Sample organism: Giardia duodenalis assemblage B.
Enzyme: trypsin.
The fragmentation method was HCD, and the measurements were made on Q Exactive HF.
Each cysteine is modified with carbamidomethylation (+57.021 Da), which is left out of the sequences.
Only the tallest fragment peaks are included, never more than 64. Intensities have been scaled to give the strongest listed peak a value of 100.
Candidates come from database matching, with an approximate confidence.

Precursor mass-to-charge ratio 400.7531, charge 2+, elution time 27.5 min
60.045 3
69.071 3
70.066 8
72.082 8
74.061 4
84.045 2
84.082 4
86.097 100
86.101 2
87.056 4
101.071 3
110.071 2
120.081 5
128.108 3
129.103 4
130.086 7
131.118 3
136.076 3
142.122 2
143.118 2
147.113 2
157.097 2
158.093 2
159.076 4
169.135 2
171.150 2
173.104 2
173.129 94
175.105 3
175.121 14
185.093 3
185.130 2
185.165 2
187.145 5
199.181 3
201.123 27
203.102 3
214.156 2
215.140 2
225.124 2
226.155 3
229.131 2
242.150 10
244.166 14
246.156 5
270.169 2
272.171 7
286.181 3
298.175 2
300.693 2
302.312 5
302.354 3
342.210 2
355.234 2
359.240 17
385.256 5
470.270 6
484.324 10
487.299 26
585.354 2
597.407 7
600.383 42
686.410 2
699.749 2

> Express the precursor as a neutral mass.
799.492 Da, the result of (m/z minus 1.00728) times 2.

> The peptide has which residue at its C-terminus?
That is arginine (R).

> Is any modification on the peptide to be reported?
None to report.

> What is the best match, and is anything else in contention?
SIIQIAR 99%

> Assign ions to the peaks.
- 60.05: a1
- 84.05: Imm-Q-NH3
- 86.10: Imm-L/I
- 101.07: Imm-Q
- 158.09: y1-NH3
- 173.13: a2
- 175.12: y1
- 185.13: int(IA)
- 201.12: b2
- 214.16: int(IQ-CO)
- 229.13: y2-NH3
- 242.15: int(IQ)
- 246.16: y2
- 300.69: y5²⁺
- 342.21: y3-NH3
- 355.23: int(IIQ)
- 359.24: y3
- 470.27: y4-NH3
- 487.30: y4
- 600.38: y5